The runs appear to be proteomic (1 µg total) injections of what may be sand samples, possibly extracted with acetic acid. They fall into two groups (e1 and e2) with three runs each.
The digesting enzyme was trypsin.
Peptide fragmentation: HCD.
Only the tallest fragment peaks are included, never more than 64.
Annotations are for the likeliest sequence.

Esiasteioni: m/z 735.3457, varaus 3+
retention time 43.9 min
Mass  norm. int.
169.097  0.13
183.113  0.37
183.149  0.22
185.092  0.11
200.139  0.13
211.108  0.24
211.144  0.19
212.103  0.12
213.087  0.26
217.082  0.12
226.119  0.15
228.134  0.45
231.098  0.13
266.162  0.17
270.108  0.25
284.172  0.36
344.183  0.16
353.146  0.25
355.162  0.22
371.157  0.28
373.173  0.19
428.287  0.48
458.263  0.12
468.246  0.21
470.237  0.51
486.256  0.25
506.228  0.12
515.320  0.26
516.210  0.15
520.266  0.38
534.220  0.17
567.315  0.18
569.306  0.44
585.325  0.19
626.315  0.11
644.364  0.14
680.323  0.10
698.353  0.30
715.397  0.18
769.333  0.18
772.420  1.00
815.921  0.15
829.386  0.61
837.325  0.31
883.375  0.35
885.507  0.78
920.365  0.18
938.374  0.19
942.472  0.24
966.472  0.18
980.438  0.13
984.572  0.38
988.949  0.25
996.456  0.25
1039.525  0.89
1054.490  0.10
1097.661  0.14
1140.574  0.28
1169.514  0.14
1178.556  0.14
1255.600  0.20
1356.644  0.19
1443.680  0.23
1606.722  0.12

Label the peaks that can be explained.
200.139 a2, 211.108 b2-NH3, 228.134 b2, 266.162 y2-H2O, 270.108 int(PDG), 284.172 y2, 371.157 int(PDGT), 470.237 y4, 520.266 y9++, 534.220 int(PDGTY), 569.306 y5, 698.353 y6, 829.386 y7, 942.472 y8, 980.438 y18-NH3++, 988.949 y18++, 1039.525 y9, 1140.574 y10, 1255.600 y11, 1356.644 y12, 1443.680 y13

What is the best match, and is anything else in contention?
INPDGTYSTDTPLMEVGEHK
Est. probability: 0.99

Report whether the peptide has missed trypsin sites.
Missed sites: 0.

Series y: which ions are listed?
y2, y4, y5, y6, y7, y8, y9, y10, y11, y12, y13 and y18.